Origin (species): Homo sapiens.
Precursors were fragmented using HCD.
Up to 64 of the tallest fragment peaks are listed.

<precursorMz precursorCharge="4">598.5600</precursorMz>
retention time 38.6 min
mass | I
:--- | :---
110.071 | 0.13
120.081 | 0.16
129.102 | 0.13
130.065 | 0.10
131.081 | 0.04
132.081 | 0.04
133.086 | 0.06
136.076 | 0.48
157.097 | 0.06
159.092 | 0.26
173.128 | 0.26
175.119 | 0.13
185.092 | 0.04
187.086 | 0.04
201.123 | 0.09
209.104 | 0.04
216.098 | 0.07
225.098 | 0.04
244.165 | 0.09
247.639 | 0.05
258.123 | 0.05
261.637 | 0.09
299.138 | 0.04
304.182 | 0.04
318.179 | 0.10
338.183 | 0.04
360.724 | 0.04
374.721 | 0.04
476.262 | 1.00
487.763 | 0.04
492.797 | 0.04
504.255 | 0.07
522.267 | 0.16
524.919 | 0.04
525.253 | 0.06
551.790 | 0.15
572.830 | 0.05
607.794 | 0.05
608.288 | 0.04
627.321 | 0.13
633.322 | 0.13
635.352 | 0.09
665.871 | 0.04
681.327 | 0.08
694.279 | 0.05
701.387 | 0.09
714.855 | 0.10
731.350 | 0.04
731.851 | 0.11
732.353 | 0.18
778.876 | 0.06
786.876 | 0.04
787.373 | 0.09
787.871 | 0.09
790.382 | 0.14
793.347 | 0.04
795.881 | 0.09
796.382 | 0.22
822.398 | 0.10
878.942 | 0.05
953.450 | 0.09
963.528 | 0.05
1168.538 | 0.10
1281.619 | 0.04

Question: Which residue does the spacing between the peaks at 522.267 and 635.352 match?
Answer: They sit 113.085 apart, and that matches leucine or isoleucine (L/I) (residue mass 113.084).

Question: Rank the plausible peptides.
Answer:
* PSLSHLLSQYYGAGVARDPGFR	0.99

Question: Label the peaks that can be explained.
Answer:
110.071 imm(H)
120.081 imm(F)
136.076 imm(Y)
157.097 a2
173.128 internal SL-CO
175.119 y1
185.092 b2
201.123 internal SL
216.098 internal SQ
225.098 internal SH
261.637 b5²⁺
318.179 b6²⁺
338.183 internal LSH
374.721 b7²⁺
476.262 y4
487.763 y9²⁺
504.255 b5-H2O
522.267 b5
551.790 y11²⁺
633.322 y12²⁺
635.352 b6
714.855 y13²⁺
778.876 y14²⁺
822.398 y15²⁺
878.942 y16²⁺
963.528 b9